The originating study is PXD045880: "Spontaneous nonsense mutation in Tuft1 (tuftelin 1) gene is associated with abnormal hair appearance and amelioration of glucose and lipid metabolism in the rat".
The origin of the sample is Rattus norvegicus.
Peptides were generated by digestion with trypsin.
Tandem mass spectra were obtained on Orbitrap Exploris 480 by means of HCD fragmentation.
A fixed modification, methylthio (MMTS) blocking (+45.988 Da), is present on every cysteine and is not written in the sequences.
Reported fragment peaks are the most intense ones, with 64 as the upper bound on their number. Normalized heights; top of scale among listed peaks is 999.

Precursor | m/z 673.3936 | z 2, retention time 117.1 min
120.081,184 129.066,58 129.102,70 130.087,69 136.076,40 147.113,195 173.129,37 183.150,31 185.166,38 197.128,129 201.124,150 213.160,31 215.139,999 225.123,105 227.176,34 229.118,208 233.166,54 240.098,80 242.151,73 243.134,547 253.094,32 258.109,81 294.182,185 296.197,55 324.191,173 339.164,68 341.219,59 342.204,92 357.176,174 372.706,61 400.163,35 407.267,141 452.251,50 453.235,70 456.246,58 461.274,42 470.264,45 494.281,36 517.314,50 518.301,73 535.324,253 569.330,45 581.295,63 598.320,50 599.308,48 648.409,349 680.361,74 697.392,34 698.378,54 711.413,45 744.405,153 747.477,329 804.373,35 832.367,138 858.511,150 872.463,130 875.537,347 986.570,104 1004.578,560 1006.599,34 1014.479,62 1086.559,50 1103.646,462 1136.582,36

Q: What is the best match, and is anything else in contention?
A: EIVEQVIQLFK - almost certain

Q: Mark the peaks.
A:
a(2): 215.139
y(8): 1004.578
b(2): 243.134
y(9): 1103.646
y(5): 648.409
y(7): 875.537
y(6): 747.477
y(4): 535.324
internal VE: 229.118
y(1): 147.113
y(2): 294.182
immonium F: 120.081
internal VEQ: 357.176
b(3)-H2O: 324.191
y(7)-NH3: 858.511
internal VE-CO: 201.124
y(3): 407.267
b(2)-H2O: 225.123
y(8)-H2O: 986.570
b(3): 342.204
internal EQ: 258.109
internal EQ-H2O: 240.098
b(6)-H2O: 680.361
y(4)-NH3: 518.301
internal IQ: 242.151
b(4)-H2O: 453.235
y(1)-H2O: 129.102
y(1)-NH3: 130.087
internal VEQ-H2O: 339.164
b(5)-H2O: 581.295
internal QVI: 341.219
internal VEQV: 456.246
b(6): 698.378
y(4)-H2O: 517.314
b(5): 599.308
internal IVEQ: 470.264
internal IV-CO: 185.166
y(8)-NH3^2+: 494.281
internal IV: 213.160

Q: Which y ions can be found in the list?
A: y1, y2, y3, y4, y5, y6, y7, y8 and y9.

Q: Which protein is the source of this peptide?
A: Hydroxylysine kinase (Hykk, A6J4N2), residues 201 to 211 (shared; other genes: 1).

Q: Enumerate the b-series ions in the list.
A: b2, b3, b5 and b6.